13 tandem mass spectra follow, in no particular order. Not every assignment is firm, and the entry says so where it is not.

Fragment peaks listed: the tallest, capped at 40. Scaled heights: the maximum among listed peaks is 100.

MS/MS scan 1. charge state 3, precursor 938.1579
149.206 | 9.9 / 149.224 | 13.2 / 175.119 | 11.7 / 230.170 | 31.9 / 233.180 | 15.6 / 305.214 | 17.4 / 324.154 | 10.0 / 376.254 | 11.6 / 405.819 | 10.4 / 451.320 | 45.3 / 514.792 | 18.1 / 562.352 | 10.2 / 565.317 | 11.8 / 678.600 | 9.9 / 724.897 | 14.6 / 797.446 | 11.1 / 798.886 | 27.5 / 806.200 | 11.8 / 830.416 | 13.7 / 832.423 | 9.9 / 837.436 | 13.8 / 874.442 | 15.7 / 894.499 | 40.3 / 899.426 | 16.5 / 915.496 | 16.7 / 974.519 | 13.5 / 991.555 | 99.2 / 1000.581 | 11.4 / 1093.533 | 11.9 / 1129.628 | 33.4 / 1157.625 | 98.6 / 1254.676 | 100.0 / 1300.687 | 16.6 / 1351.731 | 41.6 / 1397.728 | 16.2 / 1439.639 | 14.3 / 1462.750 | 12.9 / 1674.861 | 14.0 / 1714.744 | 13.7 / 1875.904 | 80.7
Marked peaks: y1 +K(tmtpro) (451.320), y3 +W(diox)Q (797.446), y4 +P (894.499), y5 +P (991.555), b6 (915.496), b7++ +I (514.792), b8 +E (1157.625), b9 +P (1254.676), b10 +P (1351.731), b11++ +P (724.897), y2-NH3 (562.352), y5-NH3 (974.519), y8-CH4SO (1300.687), a8 (1129.628), internal EPP (324.154), intact tag (305.214)
Ranked matches:
1. (tmtpro)-GGRPNEIEPPPPEM(ox)PPW(diox)QK(tmtpro) - 0.75
2. (tmtpro)-GGRPNEIEPPPP(ox)EMPPW(diox)QK(tmtpro) - 0.10

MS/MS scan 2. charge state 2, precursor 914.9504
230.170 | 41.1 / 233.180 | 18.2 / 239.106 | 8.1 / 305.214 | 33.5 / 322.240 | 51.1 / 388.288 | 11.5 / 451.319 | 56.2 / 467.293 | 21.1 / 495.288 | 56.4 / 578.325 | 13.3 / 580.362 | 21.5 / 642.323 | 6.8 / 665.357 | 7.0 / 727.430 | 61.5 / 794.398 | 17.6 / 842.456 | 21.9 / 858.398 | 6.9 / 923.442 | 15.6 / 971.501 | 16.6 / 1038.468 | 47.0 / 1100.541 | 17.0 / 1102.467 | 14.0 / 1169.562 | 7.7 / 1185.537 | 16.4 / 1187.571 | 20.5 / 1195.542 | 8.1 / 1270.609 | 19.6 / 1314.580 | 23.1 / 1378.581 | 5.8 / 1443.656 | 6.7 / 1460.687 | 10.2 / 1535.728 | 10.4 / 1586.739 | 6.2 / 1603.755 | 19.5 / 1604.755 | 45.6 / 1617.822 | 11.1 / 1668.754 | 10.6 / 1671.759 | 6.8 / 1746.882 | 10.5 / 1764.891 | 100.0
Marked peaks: y1 +K(tmtpro) (451.319), y2 +E (580.362), y3 +F (727.430), y4 +D (842.456), y5 +E (971.501), y6 +E (1100.541), y7 +S (1187.571), b1 +(tmtpro)-W(kyn) (495.288), b2 +M(ox) (642.323), b4 +SE (858.398), b6 +ED (1102.467), b8 +FE (1378.581), y7-H2O (1169.562), y8-CH4SO (1270.609), b2-CH4SO (578.325), b3-CH4SO (665.357), b4-CH4SO (794.398), b5-CH4SO (923.442), b6-CH4SO (1038.468), b7-CH4SO (1185.537), b8-CH4SO (1314.580), a1 (467.293), intact tag (305.214)
Ranked matches:
1. (tmtpro)-W(kyn)M(ox)SEEDFEK(tmtpro) - 0.90

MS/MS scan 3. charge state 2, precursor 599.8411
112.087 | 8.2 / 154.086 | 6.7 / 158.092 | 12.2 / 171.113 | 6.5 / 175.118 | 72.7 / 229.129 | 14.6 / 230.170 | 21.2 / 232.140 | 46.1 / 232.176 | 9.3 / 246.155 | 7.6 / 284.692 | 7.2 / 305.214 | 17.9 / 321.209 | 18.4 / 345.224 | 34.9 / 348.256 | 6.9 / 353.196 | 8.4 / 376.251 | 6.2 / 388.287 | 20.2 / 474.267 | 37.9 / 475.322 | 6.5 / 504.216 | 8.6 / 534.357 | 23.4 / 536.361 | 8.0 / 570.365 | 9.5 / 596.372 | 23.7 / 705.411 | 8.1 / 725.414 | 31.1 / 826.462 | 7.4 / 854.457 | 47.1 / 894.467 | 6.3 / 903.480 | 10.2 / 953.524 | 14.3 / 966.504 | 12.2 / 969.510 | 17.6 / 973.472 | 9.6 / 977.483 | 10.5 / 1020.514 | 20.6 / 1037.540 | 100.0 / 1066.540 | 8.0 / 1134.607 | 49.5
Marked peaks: y1 +R (175.118), y2 +A (246.155), y3 +V (345.224), y4 +E (474.267), b2 +K(tmtpro)Y (596.372), b3 +E (725.414), b4 +E (854.457), b5 +V (953.524), y1-NH3 (158.092), y2-NH3 (229.129), a4 (826.462), immonium R-NH3 (112.087), intact tag (305.214)
Ranked matches:
1. K(tmtpro)YEEVAR - 0.60
2. (tmtpro)-KYEEVAR - 0.15

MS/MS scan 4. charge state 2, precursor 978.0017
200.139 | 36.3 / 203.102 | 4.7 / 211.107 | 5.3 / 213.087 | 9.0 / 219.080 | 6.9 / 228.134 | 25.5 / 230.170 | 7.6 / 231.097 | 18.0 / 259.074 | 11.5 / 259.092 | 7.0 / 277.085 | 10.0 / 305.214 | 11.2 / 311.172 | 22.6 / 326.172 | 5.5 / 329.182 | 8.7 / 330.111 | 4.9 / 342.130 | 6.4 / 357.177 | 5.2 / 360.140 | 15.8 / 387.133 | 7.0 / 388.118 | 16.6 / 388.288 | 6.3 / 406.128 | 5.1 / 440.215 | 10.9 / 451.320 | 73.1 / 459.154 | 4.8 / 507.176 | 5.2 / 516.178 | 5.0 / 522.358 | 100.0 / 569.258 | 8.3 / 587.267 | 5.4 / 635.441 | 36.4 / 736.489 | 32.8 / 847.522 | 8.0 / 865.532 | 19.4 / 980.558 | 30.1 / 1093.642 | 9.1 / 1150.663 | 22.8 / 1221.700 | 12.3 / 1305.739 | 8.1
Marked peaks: y1 +K(tmtpro) (451.320), y2 +A (522.358), y3 +I (635.441), y4 +T (736.489), y5 +E (865.532), y6 +D (980.558), y7 +L (1093.642), y8 +G (1150.663), y9 +A (1221.700), b2 +NL (228.134), b3 +T (329.182), b5 +EE (587.267), y5-H2O (847.522), b2-NH3 (211.107), b3-H2O (311.172), b4-H2O (440.215), b5-H2O (569.258), a2 (200.139), internal TE-CO (203.102), internal TE-H2O (213.087), internal M(ox)A (219.080), internal TE (231.097), internal EM(ox)-H2O (259.074), internal EE (259.092), internal EM(ox) (277.085), internal TEE-H2O (342.130), internal AGLD (357.177), internal TEE (360.140), internal EEM(ox)-H2O (388.118), internal EEM(ox) (406.128), internal TEEM(ox) (507.176), intact tag (305.214)
Ranked matches:
1. NLTEEM(ox)AGLDETIAK(tmtpro) - 0.99

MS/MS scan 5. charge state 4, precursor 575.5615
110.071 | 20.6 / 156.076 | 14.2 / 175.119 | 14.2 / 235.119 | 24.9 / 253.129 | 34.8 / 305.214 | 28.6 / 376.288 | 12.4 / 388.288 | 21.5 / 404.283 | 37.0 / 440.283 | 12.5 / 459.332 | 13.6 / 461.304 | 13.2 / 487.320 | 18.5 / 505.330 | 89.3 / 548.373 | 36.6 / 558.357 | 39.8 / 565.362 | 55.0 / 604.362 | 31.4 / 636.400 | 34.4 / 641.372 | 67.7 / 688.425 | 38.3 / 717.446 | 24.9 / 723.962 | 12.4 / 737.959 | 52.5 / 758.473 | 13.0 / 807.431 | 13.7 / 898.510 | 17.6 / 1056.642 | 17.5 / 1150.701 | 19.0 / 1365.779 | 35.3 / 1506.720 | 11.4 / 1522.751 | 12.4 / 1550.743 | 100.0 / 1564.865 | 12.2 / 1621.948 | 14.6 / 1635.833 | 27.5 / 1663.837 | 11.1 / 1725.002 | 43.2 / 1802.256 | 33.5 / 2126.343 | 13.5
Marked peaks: y2 +NK(tmtpro) (565.362), y3 +A (636.400), b1 +(tmtpro)-V (404.283), b2 +T (505.330), b13 (1550.743), b14 +I (1663.837), b2-H2O (487.320), b3-H2O (558.357), a1 (376.288), a3 (548.373), a13 (1522.751), a14 (1635.833), intact tag (305.214)
Ranked matches:
1. (tmtpro)-VTAQGPGLEPSGNIANK(tmtpro) with a calcium ion in place of two protons (+37.947 Da) (unlocalised) - 0.40

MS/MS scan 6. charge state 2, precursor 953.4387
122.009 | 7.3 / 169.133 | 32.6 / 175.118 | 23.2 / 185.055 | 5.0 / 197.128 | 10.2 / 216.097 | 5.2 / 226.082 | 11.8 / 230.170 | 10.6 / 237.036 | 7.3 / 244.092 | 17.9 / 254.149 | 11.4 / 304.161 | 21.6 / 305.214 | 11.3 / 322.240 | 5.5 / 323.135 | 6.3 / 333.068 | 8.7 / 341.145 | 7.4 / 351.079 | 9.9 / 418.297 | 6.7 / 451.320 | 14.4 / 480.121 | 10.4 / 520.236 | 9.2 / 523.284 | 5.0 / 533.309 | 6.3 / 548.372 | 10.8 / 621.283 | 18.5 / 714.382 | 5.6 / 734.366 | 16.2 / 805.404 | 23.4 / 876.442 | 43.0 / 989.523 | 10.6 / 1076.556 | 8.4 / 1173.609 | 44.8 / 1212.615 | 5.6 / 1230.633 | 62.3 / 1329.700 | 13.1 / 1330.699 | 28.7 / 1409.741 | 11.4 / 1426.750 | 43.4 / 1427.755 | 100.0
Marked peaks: y1 +R (175.118), y2 +E (304.161), y4 +SE (520.236), y5 +T (621.283), y6 +L (734.366), y7 +A (805.404), y8 +A (876.442), y9 +I (989.523), y10 +S (1076.556), y11 +P (1173.609), y12 +G (1230.633), y13 +V (1329.700), y14 +P (1426.750), b2 +C[+45.9877]S (237.036), b3 +N (351.079), b4 +E (480.121), y12-H2O (1212.615), b3-H2O (333.068), a1 (122.009), internal PV-CO (169.133), internal PV (197.128), internal NE-CO (216.097), internal NE-H2O (226.082), internal NE (244.092), internal PVG (254.149), internal NEP-H2O (323.135), internal NEP (341.145)
Ranked matches:
1. C[+45.9877]SNEPVGPSIAALTSEER - 0.90

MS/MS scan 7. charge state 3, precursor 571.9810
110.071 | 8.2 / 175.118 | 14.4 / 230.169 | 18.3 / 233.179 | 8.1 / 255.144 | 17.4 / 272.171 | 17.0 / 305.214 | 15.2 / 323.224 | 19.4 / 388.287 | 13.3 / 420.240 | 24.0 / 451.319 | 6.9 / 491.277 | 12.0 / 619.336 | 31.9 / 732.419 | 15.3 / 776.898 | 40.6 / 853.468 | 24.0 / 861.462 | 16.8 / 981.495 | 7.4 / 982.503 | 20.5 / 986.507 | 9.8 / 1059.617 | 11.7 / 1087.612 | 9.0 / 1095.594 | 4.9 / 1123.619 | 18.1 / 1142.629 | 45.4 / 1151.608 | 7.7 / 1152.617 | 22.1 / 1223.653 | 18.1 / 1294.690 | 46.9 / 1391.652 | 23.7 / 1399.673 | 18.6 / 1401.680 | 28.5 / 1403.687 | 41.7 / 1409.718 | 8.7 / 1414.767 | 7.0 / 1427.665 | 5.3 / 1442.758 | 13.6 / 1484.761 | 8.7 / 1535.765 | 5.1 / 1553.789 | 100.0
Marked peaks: y1 +R (175.118), y2 +P (272.171), y4 +C[+45.9877]K[+304.2071] (853.468), y5 +E (982.503), y6 +L (1095.594), y7 +G (1152.617), y8 +A (1223.653), y9 +A (1294.690), b1 +[+304.2071]-D (420.240), b2 +A (491.277), b4 +AG (619.336), b5 +L (732.419), b6 +E (861.462), b8 +C[+45.9877]K[+304.2071] (1442.758), y2-NH3 (255.144), a8 (1414.767), intact tag (305.214)
Ranked matches:
1. [+304.2071]-DAAGLEC[+45.9877]K[+304.2071]PR - 0.90

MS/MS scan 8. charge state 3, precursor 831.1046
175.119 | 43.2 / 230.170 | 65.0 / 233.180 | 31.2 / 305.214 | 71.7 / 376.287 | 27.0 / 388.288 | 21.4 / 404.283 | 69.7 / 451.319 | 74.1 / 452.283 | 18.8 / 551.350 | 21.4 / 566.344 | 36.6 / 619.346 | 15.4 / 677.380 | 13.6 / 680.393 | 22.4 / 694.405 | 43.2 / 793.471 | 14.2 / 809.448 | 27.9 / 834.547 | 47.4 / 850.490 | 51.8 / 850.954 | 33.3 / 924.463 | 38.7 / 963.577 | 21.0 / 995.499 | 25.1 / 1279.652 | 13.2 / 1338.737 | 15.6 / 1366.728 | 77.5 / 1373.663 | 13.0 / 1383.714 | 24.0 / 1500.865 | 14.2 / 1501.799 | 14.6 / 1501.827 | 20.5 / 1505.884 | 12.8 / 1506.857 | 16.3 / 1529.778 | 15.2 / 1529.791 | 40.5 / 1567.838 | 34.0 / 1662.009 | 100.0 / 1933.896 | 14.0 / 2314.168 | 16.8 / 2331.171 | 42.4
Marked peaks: y1 +R (175.119), y4 +K(tmtpro)LN (834.547), y8 (1383.714), y10 +AL (1567.838), b1 +(tmtpro)-V (404.283), b2 +F (551.350), b3 +E (680.393), b5 +ED (924.463), b6 +A (995.499), y7-NH3 (1279.652), a1 (376.287), internal EDK(tmtpro) (677.380), intact tag (305.214)
Ranked matches:
1. (tmtpro)-VFEEDALSW(diox)EDK(tmtpro)LNR - 0.85

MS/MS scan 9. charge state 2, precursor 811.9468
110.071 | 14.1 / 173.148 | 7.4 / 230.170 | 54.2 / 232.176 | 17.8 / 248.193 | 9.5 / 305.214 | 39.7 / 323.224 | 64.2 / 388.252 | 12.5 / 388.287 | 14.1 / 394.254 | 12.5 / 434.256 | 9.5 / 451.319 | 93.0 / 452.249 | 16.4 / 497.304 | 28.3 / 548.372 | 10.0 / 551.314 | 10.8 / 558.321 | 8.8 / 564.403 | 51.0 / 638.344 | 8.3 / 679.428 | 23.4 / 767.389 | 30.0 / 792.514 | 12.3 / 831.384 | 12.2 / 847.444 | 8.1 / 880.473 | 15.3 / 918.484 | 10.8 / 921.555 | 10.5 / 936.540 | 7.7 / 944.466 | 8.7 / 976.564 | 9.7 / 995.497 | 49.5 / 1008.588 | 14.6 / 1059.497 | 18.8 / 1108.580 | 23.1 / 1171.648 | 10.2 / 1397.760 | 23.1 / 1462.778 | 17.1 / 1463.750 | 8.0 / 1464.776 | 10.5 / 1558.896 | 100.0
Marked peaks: y1 +K(tmtpro) (451.319), y2 +I (564.403), y3 +D (679.428), y4 +I (792.514), y5 +E (921.555), y6 +S (1008.588), y7 +Y (1171.648), b1 +(tmtpro)-M(ox) (452.249), b4 +YSE (831.384), b5 +I (944.466), b6 +D (1059.497), b2-CH4SO (551.314), b3-CH4SO (638.344), b4-CH4SO (767.389), b5-CH4SO (880.473), b6-CH4SO (995.497), b7-CH4SO (1108.580), intact tag (305.214)
Ranked matches:
1. (tmtpro)-M(ox)YSEIDIK(tmtpro) - 0.90

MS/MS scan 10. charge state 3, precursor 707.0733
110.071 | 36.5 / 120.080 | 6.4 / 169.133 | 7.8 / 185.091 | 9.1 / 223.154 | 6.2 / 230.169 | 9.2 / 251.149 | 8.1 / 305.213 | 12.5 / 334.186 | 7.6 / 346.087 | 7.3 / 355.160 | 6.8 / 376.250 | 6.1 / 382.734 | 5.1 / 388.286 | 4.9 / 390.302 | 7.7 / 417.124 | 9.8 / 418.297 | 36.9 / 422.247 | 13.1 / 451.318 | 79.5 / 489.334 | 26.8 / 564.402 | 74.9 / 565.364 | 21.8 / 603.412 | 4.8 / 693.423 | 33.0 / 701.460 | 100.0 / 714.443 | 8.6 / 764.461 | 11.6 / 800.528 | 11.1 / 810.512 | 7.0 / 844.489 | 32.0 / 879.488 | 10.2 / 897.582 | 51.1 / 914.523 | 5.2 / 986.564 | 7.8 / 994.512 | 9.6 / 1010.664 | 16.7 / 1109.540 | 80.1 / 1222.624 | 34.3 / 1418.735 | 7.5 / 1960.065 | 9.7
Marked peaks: y1 +K(tmtpro) (451.318), y2 +L (564.402), y3 +H (701.460), y4 +V (800.528), y5 +P (897.582), y6 +L (1010.664), b1 +(tmtpro)-L (418.297), b2 +F (565.364), b3 +Q (693.423), b4 +A (764.461), b5 +D (879.488), b6 +N(deam) (994.512), b7 +D (1109.540), b8 +L (1222.624), b10 +PV (1418.735), a1 (390.302), internal HL-CO (223.154), internal HL (251.149), internal PVH (334.186), internal DN(deam)D (346.087), internal ADN(deam)D (417.124), immonium H (110.071), immonium F (120.080), intact tag (305.213)
Ranked matches:
1. (tmtpro)-LFQADN(deam)DLPVHLK(tmtpro) - 0.99

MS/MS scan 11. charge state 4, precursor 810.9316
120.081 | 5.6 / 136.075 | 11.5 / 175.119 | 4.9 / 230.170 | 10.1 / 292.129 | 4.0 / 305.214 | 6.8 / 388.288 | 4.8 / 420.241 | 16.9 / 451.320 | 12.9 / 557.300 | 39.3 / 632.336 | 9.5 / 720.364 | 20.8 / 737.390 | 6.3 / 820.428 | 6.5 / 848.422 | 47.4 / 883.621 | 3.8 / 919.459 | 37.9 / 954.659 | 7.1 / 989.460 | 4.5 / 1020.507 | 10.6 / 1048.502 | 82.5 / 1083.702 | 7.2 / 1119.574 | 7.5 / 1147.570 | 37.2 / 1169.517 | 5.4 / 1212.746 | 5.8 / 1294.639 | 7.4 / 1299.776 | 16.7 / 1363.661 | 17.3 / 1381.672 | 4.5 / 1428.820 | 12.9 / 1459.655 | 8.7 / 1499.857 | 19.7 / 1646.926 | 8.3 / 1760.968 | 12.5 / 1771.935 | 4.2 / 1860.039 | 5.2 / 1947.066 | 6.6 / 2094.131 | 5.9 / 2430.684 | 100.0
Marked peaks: y1 +K(tmtpro) (451.320), y2 +K(tmtpro) (883.621), y3 +A (954.659), y4 +E (1083.702), y5 +E (1212.746), y6 +S (1299.776), y7 +E (1428.820), y8 +A (1499.857), y9 +F (1646.926), y10 +N (1760.968), y11 +V (1860.039), y12 +S (1947.066), y13 +F (2094.131), b1 +(tmtpro)-N(deam) (420.241), b2 +H (557.300), b3 +Y (720.364), b4 +Q (848.422), b5 +A (919.459), b6 +E (1048.502), b7 +V (1147.570), b8 +F (1294.639), b9 +S (1381.672), b9-H2O (1363.661), a4 (820.428), a6 (1020.507), a7 (1119.574), internal YQ (292.129), immonium F (120.081), immonium Y (136.075), intact tag (305.214)
Ranked matches:
1. (tmtpro)-N(deam)HYQAEVFSVNFAESEEAK(tmtpro)K(tmtpro) - 0.99

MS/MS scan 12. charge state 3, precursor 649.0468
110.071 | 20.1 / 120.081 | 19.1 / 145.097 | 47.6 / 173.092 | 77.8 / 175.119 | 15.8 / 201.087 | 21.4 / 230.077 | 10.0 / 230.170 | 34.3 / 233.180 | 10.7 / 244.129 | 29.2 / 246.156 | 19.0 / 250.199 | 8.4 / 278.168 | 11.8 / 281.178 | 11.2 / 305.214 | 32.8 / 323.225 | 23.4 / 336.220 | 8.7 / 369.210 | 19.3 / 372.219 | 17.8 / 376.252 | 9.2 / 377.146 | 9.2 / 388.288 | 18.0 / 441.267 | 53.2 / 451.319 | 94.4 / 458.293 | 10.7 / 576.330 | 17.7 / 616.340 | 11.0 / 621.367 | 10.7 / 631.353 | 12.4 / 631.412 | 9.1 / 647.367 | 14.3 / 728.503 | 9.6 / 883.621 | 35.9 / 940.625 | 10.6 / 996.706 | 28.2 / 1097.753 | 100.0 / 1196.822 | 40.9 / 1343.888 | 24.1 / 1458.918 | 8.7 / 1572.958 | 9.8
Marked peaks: y1 +K(tmtpro) (451.319), y2 +K(tmtpro) (883.621), y3 +L (996.706), y4 +T (1097.753), y5 +V (1196.822), y6 +F (1343.888), y7 +D (1458.918), y8 +N (1572.958), b2 +TA (173.092), b3 +A (244.129), a2 (145.097), internal AE (201.087), internal ND (230.077), internal NDF (377.146), immonium F (120.081), intact tag (305.214)
Ranked matches:
1. TAAENDFVTLK(tmtpro)K(tmtpro) - 0.99

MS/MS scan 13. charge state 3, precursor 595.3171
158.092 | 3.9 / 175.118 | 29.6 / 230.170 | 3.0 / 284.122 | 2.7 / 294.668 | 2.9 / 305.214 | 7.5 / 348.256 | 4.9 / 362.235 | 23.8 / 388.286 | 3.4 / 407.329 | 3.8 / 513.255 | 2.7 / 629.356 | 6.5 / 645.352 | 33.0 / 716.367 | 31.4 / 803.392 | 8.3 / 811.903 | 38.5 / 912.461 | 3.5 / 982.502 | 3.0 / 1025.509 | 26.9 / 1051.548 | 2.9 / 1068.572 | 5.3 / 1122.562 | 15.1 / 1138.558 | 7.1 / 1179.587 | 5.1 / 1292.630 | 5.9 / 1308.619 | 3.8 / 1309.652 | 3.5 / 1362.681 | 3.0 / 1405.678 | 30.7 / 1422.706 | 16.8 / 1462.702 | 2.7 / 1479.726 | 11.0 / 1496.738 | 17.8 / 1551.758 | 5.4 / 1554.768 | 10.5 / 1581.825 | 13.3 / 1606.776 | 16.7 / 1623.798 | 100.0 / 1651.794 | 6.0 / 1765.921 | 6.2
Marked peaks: y1 +R (175.118), y7 (716.367), y13 (1309.652), y14 +P(ox) (1422.706), b1 +(tmtpro)-G (362.235), b4 +P(ox)P(ox)G (645.352), b8 (1068.572), b13 (1496.738), y1-NH3 (158.092), y10-NH3 (1025.509), y10-NH3++ (513.255), y11-NH3 (1122.562), y12-NH3 (1179.587), y13-NH3 (1292.630), y14-NH3 (1405.678), b8-NH3 (1051.548), internal P(ox)P(ox)G (284.122), intact tag (305.214)
Ranked matches:
1. (tmtpro)-GP(ox)P(ox)GPP(ox)GRP(ox)GNSGIR - 0.75

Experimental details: Species: Mus musculus. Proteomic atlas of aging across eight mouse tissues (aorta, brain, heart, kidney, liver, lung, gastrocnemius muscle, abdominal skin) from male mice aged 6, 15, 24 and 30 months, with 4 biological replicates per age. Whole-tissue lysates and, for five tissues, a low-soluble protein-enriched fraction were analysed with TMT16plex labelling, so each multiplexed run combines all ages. Protease: trypsin. Instrument | Orbitrap Fusion Lumos.